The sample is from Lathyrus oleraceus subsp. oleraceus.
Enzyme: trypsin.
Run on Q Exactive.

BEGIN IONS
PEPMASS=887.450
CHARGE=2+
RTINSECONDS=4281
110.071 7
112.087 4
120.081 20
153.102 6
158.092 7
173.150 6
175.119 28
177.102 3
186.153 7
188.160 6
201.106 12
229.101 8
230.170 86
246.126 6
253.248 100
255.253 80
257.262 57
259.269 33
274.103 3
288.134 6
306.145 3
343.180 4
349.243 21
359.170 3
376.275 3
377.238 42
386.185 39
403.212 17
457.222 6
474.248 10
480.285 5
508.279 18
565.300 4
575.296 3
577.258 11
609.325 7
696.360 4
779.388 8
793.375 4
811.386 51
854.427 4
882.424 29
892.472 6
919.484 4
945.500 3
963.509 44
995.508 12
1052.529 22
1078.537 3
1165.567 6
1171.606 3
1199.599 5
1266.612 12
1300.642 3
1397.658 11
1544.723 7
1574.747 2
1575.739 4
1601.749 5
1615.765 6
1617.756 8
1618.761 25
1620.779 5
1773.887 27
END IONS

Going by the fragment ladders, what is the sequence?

Precursor m/z 887.450 at 2+ works out to 1772.885 Da neutral mass.

y series read C-terminus first; origin at water plus a proton (19.018):
y1 175.119: +156.101 = R
y3 403.212: +228.093 = a gap (could be D + L/I, or E + V, or M + P, or N + N, in either order)
y4 474.248: +71.036 = A
y5 575.296: +101.048 = T
y7 779.388: +204.092 = a gap (could be F + G, in either order)
y8 892.472: +113.084 = L/I
y9 963.509: +71.037 = A
y10 1078.537: +115.028 = D
y11 1165.567: +87.030 = S
y12 1266.612: +101.045 = T
y13 1397.658: +131.046 = M
MH+ - last y ion: 376.23 = F with the terminal +229.16

b series, N-terminal residue first, counted from a proton (1.007):
b1 377.238: +376.231 = F with the terminal +229.16
b2 508.279: +131.041 = M
b3 609.325: +101.046 = T
b4 696.360: +87.035 = S
b5 811.386: +115.026 = D
b6 882.424: +71.038 = A
b7 995.508: +113.084 = L/I
b8 1052.529: +57.021 = G
b9 1199.599: +147.070 = F
b10 1300.642: +101.043 = T

Combined: (+229.16)-FMTSDALGFTA[gap 228.093]R. These steps give only the mass of each gap. I and L are not distinguished.

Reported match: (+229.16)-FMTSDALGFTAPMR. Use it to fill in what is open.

228.093 Da is PM, whose residues add up to 228.093.
Its calculated mass is 1772.879 Da, and the precursor gives 1772.885.

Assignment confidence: almost certain, 99%
Matched peaks:
ion	m/z
Imm-R-NH3	112.087
Imm-F	120.081
y1-NH3	158.092
y1	175.119
internal-PM-CO	201.106
internal-PM	229.101
tag ion	230.170
internal-SDA	274.103
internal-GFT-H2O	288.134
internal-GFT	306.145
a1	349.243
b1	377.238
y3-NH3	386.185
y3	403.212
y4-NH3	457.222
y4	474.248
a2	480.285
b2	508.279
y5	575.296
b3	609.325
b4	696.360
y7	779.388
b5-H2O	793.375
b5	811.386
a6	854.427
b6	882.424
y8	892.472
y9-H2O	945.500
y9	963.509
b7	995.508
b8	1052.529
y10	1078.537
y11	1165.567
a9	1171.606
b9	1199.599
y12	1266.612
b10	1300.642
y13	1397.658
precursor	1773.887